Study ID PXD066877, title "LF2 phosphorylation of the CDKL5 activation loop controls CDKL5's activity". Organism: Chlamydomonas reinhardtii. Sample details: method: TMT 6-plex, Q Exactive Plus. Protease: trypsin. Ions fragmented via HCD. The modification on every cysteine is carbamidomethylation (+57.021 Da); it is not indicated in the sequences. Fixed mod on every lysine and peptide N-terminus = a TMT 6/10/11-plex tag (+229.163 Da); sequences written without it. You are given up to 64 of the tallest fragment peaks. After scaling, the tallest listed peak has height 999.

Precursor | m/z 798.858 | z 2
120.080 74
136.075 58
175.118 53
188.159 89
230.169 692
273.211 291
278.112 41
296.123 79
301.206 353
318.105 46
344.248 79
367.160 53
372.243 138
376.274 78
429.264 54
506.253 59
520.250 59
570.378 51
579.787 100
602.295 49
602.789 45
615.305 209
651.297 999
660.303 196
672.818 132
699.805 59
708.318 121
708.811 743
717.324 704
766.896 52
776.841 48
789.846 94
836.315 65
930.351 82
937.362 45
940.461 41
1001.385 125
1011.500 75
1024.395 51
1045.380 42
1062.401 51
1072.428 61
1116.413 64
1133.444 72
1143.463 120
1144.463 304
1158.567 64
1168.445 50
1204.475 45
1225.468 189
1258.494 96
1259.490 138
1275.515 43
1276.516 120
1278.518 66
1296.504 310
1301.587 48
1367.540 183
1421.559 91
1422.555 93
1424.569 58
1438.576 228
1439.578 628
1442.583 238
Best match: AAGGSSTGGAAFDNY, carrying a sodium ion in place of a proton (+21.982 Da) at an undetermined site - fairly confident, 90%
Protein match: Phototropin (PHOT, Q8LPD9); Measured neutral mass: 1595.701 Da
Ions assigned: 230.169 [intact tag], 301.206 [b1+], 1296.504 [y14+], 273.211 [a1+], 1225.468 [y13+], 372.243 [b2+], 789.846 [precursor-H2O++], 296.123 [y2+], 344.248 [a2+], 120.080 [immonium F], 836.315 [y8+], 136.075 [immonium Y], 429.264 [b3+], 1024.395 [y10+], 1168.445 [y12+], 1301.587 [b13+], 937.362 [y9+], 278.112 [y2-H2O+]